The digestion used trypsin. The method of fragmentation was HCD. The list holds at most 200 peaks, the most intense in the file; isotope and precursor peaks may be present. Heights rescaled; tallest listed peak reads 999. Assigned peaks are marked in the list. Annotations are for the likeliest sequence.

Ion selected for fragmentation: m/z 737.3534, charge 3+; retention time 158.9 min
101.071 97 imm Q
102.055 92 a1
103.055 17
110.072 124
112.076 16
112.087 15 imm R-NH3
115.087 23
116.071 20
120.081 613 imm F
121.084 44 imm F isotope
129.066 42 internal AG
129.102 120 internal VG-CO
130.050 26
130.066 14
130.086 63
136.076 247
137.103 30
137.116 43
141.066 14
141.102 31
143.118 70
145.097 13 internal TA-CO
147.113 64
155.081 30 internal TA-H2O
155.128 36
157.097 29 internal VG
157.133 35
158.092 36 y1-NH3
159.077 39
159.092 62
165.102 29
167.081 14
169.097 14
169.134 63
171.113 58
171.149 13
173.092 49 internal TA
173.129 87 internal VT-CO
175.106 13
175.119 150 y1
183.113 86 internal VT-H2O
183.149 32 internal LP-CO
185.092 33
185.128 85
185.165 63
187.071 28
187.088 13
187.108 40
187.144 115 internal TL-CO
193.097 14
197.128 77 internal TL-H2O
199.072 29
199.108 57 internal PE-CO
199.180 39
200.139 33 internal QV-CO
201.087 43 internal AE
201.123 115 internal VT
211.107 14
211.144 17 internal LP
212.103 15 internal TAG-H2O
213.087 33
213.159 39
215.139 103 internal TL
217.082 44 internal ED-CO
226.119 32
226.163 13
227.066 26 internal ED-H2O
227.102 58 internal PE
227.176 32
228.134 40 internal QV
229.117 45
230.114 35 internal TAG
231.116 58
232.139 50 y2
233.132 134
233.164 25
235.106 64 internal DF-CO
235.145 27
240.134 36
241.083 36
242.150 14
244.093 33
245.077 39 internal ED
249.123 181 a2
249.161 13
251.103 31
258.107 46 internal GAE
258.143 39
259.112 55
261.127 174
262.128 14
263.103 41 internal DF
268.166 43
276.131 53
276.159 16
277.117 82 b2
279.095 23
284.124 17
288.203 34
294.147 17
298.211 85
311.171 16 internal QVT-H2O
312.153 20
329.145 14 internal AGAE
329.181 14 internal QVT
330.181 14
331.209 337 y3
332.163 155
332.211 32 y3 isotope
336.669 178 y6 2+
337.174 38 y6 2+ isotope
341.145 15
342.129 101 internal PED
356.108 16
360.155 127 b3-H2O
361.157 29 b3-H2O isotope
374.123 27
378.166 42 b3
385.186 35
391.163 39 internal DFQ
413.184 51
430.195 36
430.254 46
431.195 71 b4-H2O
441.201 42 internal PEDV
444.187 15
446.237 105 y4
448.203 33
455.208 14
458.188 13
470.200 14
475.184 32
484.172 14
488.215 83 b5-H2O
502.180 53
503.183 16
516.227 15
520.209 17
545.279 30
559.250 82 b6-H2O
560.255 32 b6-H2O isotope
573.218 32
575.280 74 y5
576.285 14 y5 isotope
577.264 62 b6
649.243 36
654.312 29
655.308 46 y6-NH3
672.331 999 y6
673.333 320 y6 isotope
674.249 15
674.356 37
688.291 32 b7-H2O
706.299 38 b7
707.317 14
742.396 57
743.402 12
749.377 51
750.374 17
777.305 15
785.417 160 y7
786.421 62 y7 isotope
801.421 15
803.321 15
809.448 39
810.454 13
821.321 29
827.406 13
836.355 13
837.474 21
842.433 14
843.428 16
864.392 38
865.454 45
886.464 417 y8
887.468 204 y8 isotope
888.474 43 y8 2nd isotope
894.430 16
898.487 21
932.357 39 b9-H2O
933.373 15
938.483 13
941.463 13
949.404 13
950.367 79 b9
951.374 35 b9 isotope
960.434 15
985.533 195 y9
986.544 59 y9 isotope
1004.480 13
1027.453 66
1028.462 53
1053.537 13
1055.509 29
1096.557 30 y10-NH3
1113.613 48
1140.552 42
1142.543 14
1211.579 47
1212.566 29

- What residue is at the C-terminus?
  Arginine, symbol R.

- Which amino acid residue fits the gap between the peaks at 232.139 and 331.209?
  Delta = 99.070; match: valine (V) (residue mass 99.068).

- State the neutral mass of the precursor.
  The calculation (m/z − 1.00728) × 3 returns 2209.038 Da.

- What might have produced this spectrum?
  EFTAGAEEDFQVTLPEDVGR
Chance of being right: 0.99

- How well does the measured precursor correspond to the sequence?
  +9.4 ppm, based on a calculated m/z of 737.3464.

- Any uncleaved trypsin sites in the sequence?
  There are none.

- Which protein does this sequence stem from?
  Polyunsaturated fatty acid lipoxygenase ALOX15B (ALOX15B, O15296), residues 44 to 63.

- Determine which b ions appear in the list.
  b2, b3, b6, b7 and b9.